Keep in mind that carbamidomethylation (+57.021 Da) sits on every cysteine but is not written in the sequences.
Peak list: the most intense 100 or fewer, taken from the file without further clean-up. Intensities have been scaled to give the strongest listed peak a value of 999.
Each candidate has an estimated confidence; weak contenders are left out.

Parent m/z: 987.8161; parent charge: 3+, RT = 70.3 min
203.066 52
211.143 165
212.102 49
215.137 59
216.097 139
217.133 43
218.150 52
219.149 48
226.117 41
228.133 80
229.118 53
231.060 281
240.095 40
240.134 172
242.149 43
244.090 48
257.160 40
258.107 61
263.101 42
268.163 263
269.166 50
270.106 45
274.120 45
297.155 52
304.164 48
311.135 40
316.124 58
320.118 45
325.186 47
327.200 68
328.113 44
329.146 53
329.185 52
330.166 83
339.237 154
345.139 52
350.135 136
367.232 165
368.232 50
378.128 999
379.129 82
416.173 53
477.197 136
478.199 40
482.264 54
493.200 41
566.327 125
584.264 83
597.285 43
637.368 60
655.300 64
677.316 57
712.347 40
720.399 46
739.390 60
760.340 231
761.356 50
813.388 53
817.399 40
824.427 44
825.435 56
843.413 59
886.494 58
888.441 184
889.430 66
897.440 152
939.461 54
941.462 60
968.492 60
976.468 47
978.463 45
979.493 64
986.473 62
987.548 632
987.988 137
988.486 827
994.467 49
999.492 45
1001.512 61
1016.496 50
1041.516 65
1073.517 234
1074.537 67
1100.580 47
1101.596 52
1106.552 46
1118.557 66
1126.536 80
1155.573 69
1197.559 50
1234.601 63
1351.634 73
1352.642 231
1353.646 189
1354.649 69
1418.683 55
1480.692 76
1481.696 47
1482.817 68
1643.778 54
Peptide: DDFVPLGVGAAATSINSSWGQKPAASQEAS, 0.90
Molecular formula: C128H197N35O46; Error: +3.8 ppm; Explained intensity: 38%; Cleavages seen: 8 of 29; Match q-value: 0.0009; Protein's organism: Phaeodactylum tricornutum; Measured neutral mass: 2960.426 Da
Fragment annotation: b3 = 378.128; b2 = 231.060; int. PLG = 268.163; y11 = 1073.517; y8 = 760.340; y9 = 888.441; int. PAA = 240.134; int. VPLG = 367.232; b4 = 477.197; a3 = 350.135; int. PAASQE = 584.264; b3 isotope = 379.129; int. VGA = 228.133; int. LGVG = 327.200; y26-NH3 2+ = 1234.601; b8 = 843.413; y16-NH3 = 1643.778; int. QEA = 329.146; y4-H2O = 416.173; int. SQE = 345.139; a2 = 203.066; y10 = 1016.496; int. PLG isotope = 269.166; int. VPLG isotope = 368.232; b4 isotope = 478.199; int. QEA-H2O = 311.135

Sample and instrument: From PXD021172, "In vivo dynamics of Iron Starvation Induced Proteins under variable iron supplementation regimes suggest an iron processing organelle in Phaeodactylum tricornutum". The sample derives from Phaeodactylum tricornutum. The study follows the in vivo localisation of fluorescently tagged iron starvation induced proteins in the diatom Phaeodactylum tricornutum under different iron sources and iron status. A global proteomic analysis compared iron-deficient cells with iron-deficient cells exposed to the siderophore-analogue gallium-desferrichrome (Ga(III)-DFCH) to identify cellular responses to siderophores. Experimental condition: material: cells. Protease: trypsin. MS/MS acquired on Q Exactive Plus.